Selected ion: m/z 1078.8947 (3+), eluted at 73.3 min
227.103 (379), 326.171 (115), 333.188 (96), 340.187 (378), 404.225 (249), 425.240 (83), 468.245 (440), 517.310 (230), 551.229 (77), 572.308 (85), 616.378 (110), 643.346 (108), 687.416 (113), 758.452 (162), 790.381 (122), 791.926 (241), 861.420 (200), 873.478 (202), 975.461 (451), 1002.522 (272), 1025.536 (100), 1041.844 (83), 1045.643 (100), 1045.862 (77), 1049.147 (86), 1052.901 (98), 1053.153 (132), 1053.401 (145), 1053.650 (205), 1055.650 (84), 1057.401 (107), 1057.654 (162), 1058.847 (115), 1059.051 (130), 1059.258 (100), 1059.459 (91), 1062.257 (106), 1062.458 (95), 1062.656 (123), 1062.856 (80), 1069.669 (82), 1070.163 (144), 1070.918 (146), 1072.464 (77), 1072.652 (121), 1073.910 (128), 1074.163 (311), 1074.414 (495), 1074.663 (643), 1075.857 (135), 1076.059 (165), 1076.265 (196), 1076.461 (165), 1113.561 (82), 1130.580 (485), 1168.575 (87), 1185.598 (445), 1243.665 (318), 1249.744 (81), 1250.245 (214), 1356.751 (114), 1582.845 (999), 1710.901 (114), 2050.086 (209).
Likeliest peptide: DPIVFAM(ox)ANPIPEIQPELIQEDAAVIATGR - 0.99
PTMs: oxidation on M7; Molecular formula: C144H232N36O46S; Matched intensity: 57%; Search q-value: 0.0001; Taxon: Synechocystis sp.; Observed mass: 3233.662 Da
Fragment annotation:
227.103 (379) internal-PE, 326.171 (115) b3, 333.188 (96) y3, 340.187 (378) internal-IPE, 404.225 (249) y4, 425.240 (83) b4, 468.245 (440) internal-PEIQ, 517.310 (230) y5, 551.229 (77) unknown, 572.308 (85) b5, 616.378 (110) y6, 643.346 (108) b6, 687.416 (113) y7, 758.452 (162) y8, 790.381 (122) b7, 791.926 (241) y15++, 861.420 (200) b8, 873.478 (202) y9, 975.461 (451) b9, 1002.522 (272) y10, 1025.536 (100) y19++, 1041.844 (83) unknown, 1045.643 (100) unknown, 1045.862 (77) unknown, 1049.147 (86) unknown, 1052.901 (98) unknown, 1053.153 (132) unknown, 1053.401 (145) unknown, 1053.650 (205) unknown, 1055.650 (84) unknown, 1057.401 (107) unknown, 1057.654 (162) unknown, 1058.847 (115) unknown, 1059.051 (130) unknown, 1059.258 (100) unknown, 1059.459 (91) unknown, 1062.257 (106) unknown, 1062.458 (95) unknown, 1062.656 (123) unknown, 1062.856 (80) unknown, 1069.669 (82) unknown, 1070.163 (144) unknown, 1070.918 (146) unknown, 1072.464 (77) unknown, 1072.652 (121) unknown, 1073.910 (128) unknown, 1074.163 (311) unknown, 1074.414 (495) unknown, 1074.663 (643) unknown, 1075.857 (135) unknown, 1076.059 (165) unknown, 1076.265 (196) unknown, 1076.461 (165) unknown, 1113.561 (82) y11-NH3, 1130.580 (485) y11, 1168.575 (87) b11-NH3, 1185.598 (445) b11, 1243.665 (318) y12, 1249.744 (81) unknown, 1250.245 (214) unknown, 1356.751 (114) y13, 1582.845 (999) y15, 1710.901 (114) y16, 2050.086 (209) y19.

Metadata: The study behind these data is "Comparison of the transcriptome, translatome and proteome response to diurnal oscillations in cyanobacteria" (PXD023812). The sample analysed here came from Synechocystis sp. PCC 6803 substr. GT-I. Sample conditions: strain: PCC 6803 substrain GT-I; material: cells; medium: BG-11; setting: turbidostat photobioreactor, artificial day-night light regime, 7% CO2. Enzyme: trypsin. Acquired on Q Exactive HF with HCD.